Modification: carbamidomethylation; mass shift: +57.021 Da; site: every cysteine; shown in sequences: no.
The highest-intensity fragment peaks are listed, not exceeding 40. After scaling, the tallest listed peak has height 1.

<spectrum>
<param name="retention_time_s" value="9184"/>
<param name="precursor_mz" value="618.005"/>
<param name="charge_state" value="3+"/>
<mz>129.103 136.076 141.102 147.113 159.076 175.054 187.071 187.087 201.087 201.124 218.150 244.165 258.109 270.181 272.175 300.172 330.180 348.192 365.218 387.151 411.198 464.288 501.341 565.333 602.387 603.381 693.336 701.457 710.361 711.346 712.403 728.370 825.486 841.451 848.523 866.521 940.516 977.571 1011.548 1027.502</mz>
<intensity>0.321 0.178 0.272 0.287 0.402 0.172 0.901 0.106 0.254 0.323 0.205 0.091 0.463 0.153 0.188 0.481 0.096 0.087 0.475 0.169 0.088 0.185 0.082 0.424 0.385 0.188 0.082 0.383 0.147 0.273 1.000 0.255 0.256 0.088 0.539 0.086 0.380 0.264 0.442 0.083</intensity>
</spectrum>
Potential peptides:
1) LWISNGGIADIFTVFAK | confident, 99%
Modifications: none
Monoisotopic mass: 1850.9931 Da
Intensity explained: 63%
Bond coverage: 11 of 16
Protein: Very long-chain specific acyl-CoA dehydrogenase, mitochondrial (NEMVEDRAFT_v1g226991, A7SA87)
Residues: 174-190
Precursor neutral mass: 1850.993 Da
Ions assigned:
| m/z | ion |
|---|---|
| 129.103 | y(1)-H2O |
| 147.113 | y(1) |
| 159.076 | internal-AD-CO |
| 187.071 | internal-AD |
| 201.124 | y(2)-NH3 |
| 218.150 | y(2) |
| 272.175 | a(2) |
| 300.172 | b(2) |
| 348.192 | y(3)-NH3 |
| 365.218 | y(3) |
| 464.288 | y(4) |
| 565.333 | y(5) |
| 710.361 | b(7)-H2O |
| 711.346 | b(7)-NH3 |
| 712.403 | y(6) |
| 728.370 | b(7) |
| 825.486 | y(7) |
| 841.451 | b(8) |
| 940.516 | y(8) |
| 1011.548 | y(9) |

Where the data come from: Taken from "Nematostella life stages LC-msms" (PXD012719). Species: Nematostella vectensis. Proteins were subjected to digestion with trypsin. Spectra were acquired by HCD fragmentation; the instrument was Q Exactive.